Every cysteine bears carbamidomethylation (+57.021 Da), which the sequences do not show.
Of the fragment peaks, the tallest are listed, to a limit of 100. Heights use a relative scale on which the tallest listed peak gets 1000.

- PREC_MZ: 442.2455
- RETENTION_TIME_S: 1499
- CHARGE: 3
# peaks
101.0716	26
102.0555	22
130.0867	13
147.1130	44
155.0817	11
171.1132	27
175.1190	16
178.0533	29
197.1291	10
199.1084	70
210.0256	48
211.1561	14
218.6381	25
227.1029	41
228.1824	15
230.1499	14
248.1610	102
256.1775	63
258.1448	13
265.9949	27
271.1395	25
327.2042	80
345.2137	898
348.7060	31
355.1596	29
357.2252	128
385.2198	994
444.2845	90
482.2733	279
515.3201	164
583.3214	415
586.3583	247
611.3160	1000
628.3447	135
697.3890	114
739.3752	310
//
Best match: RVEPEQAAVPTK
How sure: high
Modifications: none
Chemical formula: C57H97N17O19
Protein match: Mitochondrial pyruvate carrier (CHLRE_02g113100v5, A8I311)
Organism: Chlamydomonas reinhardtii
Neutral mass: 1323.715 Da
Order taken from the database: R1-V2
Annotation:
147.11: y1
248.16: y2
345.21: y3
444.28: y4
515.32: y5
586.36: y6
256.18: b2
385.22: b3
482.27: b4
611.32: b5
739.38: b6
130.09: y1-NH3
230.15: y2-H2O
327.20: y3-H2O
697.39: y7-NH3
348.71: y7-H2O^2
228.18: a2
357.23: a3
583.32: a5
171.11: internal AV
197.13: internal VP
199.11: internal PT
227.10: internal EP
271.14: internal QAA
355.16: internal PEQ
101.07: immonium Q
102.06: immonium E

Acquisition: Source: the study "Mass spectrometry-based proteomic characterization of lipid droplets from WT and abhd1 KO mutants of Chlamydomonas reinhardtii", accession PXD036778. The sample was taken from Chlamydomonas reinhardtii. Recorded for this sample: material: isolated lipid droplets; treatment: nitrogen starvation; genotype: abhd1-1 knockout. Digestion was done with trypsin. Acquired on Q Exactive HF.